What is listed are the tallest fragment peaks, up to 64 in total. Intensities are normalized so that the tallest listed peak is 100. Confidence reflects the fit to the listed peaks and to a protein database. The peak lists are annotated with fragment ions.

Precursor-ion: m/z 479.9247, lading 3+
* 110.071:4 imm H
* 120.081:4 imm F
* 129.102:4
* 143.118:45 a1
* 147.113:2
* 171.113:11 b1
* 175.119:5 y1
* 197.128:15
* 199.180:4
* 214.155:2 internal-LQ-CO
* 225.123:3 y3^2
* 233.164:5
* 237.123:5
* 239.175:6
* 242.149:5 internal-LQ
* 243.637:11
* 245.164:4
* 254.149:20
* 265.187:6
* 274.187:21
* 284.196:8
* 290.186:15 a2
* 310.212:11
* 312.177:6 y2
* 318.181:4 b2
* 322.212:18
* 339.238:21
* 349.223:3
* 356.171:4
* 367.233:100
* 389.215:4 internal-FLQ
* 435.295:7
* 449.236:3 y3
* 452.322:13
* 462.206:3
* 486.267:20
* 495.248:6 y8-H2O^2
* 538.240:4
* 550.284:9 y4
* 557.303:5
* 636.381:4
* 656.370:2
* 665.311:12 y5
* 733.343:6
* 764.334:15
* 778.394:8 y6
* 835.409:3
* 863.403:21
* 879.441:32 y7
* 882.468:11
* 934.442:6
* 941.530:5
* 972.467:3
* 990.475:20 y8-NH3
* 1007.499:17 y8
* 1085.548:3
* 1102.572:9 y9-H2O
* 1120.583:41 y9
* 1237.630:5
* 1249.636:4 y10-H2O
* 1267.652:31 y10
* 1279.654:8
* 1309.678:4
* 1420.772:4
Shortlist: {"(+57.02)-IFLQTLDTHHR": "more likely than not, 80%"}

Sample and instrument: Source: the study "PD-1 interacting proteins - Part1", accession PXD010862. Species of origin: Mus musculus. Protease: trypsin. Source instrument: Orbitrap Fusion Lumos. These are deconvoluted peaks, so an ion of higher charge, the precursor included, can appear at its 1+ m/z.